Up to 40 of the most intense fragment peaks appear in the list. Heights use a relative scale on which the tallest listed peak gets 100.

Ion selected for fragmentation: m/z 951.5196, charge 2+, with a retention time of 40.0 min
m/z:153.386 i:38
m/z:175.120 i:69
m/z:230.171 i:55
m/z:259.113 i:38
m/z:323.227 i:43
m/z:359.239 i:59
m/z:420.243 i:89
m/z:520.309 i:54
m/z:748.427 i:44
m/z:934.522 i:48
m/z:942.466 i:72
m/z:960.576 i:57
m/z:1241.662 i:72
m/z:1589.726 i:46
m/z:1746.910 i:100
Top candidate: [+304.2071]-DQISVLPNEQDLAR
Match probability: 90%
Modified residues: a TMTpro tag on the N-terminus
Formula: C75[13C]7H137N21[15N]2O28
Calculated mass: 1901.0179 Da
Precursor mass error: +3.5 ppm
Intensity explained: 58%
Protein: C-Jun-amino-terminal kinase-interacting protein 4 (Spag9, Q58A65)
Neutral mass: 1901.025 Da
Order not shown by the fragments: Q2-I3, V5-L6, P7-D11, L12-A13
Annotated peaks: 175.120: y1, 359.239: y3, 420.243: b1, 520.309: a2, 748.427: b4, 942.466: y8, 960.576: b6, 1241.662: y11

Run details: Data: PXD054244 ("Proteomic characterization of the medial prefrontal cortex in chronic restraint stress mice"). Sample species: Mus musculus. Sample details: material: medial prefrontal cortex. Digestion was done with trypsin. Acquisition was done on Orbitrap Fusion Lumos.